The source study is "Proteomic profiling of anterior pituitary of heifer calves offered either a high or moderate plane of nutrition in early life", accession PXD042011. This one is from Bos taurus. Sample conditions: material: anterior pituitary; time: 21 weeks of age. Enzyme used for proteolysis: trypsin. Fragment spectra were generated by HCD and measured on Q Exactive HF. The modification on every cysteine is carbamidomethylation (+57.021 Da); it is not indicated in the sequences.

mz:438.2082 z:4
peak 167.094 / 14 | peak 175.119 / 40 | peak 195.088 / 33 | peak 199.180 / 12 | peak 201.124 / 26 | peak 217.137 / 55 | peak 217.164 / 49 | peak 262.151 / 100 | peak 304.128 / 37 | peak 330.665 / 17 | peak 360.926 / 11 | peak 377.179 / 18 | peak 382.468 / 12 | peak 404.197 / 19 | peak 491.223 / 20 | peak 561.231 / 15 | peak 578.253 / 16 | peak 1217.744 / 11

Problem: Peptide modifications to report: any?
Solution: No, none.

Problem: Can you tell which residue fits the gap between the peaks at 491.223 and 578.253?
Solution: Gap of 87.030 observed, consistent with residue mass 87.032 for serine (S).

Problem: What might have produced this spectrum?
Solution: {"GHSAAVHFFAFSNDSR": 0.99}

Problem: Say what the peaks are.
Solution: [(262.151, "y2"), (175.119, "y1"), (195.088, "b2"), (491.223, "y4"), (404.197, "b8++"), (377.179, "y3"), (330.665, "b7++"), (578.253, "y5"), (561.231, "y5-NH3"), (167.094, "a2")]

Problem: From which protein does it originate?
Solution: Transducin beta-like protein 2 (TBL2, Q0P5H6), residues 277 to 292.

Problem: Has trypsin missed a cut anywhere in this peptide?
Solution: Missed sites: 0.

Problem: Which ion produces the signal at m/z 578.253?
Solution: The ion at m/z 578.253 is y5, corresponding to the last 5 residues (SNDSR), charge 1+.